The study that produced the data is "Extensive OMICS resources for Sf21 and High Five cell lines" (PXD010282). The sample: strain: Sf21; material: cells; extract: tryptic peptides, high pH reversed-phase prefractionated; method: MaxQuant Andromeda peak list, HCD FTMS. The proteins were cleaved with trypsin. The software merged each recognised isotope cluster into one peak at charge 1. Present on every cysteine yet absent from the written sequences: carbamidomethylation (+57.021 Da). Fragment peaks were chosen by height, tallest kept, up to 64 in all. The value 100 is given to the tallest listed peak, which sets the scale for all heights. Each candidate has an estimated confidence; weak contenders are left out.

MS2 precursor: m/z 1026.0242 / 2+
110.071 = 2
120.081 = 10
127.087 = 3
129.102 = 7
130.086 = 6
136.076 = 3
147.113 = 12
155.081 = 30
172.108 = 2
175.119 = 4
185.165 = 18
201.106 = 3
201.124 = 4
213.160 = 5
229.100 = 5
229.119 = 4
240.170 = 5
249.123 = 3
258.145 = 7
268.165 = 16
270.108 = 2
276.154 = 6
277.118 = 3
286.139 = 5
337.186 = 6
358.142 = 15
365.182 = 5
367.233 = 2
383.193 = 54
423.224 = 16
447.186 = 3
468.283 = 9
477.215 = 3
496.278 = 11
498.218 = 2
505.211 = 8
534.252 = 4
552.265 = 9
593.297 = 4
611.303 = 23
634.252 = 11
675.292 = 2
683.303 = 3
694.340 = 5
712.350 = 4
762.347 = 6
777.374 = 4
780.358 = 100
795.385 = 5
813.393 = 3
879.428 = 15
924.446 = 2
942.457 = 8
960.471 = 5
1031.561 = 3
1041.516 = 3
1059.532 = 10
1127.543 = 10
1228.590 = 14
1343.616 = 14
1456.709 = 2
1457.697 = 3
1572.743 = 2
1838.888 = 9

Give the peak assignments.
y1 +K (147.113); y2 +E (276.154); y3 +F (423.224); y4 +E (552.265); y5 +M (683.303); y6 +P (780.358); y7 +V (879.428); y9 +TF (1127.543); y10 +T (1228.590); y11 +D (1343.616); y12 +L (1456.709); y16 (1838.888); b2 +VI (213.160); b4 +PG (367.233); y1-H2O (129.102); y1-NH3 (130.086); y2-H2O (258.145); y4-H2O (534.252); y6-H2O (762.347); a2 (185.165); int. PG-CO (127.087); int. PG (155.081); int. PM-CO (201.106); int. LD-CO (201.124); int. PM (229.100); int. LD (229.119); int. TF (249.123); int. IPG (268.165); int. EF (277.118); int. GLD (286.139); int. PME (358.142); int. PGLD (383.193); int. PGLDL (496.278); int. PMEF (505.211); int. PGLDLD (611.303); int. PMEFE (634.252); imm(F) (120.081)

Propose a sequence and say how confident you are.
1. VIPGLDLDTTFVPMEFEK, very high, 99%

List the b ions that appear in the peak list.
b2 and b4.

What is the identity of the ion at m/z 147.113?
That's y1 at m/z 147.113, in other words the last residue (K), charge 1+.